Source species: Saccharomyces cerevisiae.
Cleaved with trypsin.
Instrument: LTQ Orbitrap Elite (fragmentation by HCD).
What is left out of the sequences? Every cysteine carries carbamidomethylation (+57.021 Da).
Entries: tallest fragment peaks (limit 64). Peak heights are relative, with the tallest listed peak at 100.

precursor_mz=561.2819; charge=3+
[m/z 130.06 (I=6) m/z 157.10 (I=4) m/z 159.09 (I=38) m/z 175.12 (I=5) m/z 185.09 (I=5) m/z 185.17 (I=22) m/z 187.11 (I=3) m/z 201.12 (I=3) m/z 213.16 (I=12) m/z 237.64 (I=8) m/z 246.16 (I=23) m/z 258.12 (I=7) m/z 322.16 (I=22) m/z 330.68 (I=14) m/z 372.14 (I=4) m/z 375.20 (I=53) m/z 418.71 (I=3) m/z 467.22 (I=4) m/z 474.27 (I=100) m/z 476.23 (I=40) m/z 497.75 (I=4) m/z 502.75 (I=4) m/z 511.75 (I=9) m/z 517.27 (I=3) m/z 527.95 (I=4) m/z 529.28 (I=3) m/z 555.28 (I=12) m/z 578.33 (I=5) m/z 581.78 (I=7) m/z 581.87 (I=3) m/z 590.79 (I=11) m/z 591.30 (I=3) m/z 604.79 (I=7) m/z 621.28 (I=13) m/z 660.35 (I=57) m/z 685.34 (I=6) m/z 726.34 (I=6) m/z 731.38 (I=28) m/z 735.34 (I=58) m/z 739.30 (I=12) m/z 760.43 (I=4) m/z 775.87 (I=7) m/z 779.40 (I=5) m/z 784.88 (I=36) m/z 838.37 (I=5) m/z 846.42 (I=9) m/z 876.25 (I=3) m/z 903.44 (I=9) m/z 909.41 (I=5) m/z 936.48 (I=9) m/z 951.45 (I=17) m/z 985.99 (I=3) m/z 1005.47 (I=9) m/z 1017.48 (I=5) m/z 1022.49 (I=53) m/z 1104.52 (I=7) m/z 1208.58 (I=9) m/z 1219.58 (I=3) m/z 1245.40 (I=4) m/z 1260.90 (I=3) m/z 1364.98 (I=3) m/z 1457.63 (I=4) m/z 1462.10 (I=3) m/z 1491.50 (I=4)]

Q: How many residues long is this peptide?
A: It has 14 residues.

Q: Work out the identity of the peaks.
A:
- 474.27: y4
- 735.34: y12++
- 660.35: y5
- 1022.49: b9
- 375.20: y3
- 476.23: b8++
- 159.09: Imm-W
- 784.88: y13++
- 731.38: y6
- 246.16: y2
- 185.17: a2
- 322.16: y5-NH3++
- 951.45: b8
- 330.68: y5++
- 621.28: y11++
- 555.28: precursor-H2O+++
- 213.16: b2
- 1005.47: b9-NH3
- 511.75: b9++
- 1208.58: b10
- 903.44: y8
- 846.42: y7
- 237.64: y4++
- 604.79: b10++
- 258.12: int(AW)
- 1104.52: y10
- 775.87: y13-H2O++
- 726.34: y12-H2O++
- 578.33: b4
- 779.40: b6
- 175.12: y1
- 1017.48: y9
- 467.22: b8-H2O++
- 418.71: b7++

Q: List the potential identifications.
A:
  IVK(succ)HSNGDAWVEAR, probability 99%

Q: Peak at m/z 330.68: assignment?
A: The peak at m/z 330.68 comes from y5++, that is, the last 5 residues (WVEAR), charge 2+.

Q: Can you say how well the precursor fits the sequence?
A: That is an error of +1.1 ppm, since the calculated m/z is 561.2813.